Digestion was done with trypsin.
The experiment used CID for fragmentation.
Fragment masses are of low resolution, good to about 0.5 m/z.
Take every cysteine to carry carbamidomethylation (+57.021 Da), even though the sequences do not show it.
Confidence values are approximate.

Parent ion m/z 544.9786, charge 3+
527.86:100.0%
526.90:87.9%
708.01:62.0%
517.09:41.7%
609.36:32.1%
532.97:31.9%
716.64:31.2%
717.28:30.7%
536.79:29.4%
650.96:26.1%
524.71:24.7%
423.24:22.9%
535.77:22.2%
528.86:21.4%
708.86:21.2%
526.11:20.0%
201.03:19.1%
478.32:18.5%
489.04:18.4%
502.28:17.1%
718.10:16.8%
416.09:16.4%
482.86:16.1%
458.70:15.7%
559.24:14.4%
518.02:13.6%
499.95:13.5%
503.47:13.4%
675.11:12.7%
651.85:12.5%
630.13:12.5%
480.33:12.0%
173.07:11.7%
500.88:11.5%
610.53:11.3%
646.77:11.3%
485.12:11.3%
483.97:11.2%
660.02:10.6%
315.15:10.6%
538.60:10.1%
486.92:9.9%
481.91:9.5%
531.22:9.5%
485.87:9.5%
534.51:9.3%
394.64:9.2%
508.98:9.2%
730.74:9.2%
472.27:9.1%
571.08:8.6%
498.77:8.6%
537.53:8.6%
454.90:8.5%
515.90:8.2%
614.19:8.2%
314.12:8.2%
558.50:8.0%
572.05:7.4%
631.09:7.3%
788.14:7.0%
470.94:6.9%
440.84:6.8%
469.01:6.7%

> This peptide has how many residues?
Peptide length = 15 residues.

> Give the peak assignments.
y3 (315.15), y4 (416.09), y5 (517.09), y6 (630.13), y7 (717.28), y8²⁺ (423.24), y13²⁺ (716.64), b2 (201.03), b3 (314.12), b7²⁺ (394.64), b8²⁺ (458.70), b9²⁺ (502.28), b10²⁺ (558.50), b11²⁺ (609.36), b12²⁺ or y12²⁺ (660.02), b13²⁺ or y13-H2O²⁺ (708.01), y5+i (518.02), y7+i (718.10)

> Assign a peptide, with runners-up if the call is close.
1. SIIVDFIQSLTTPAK, 99%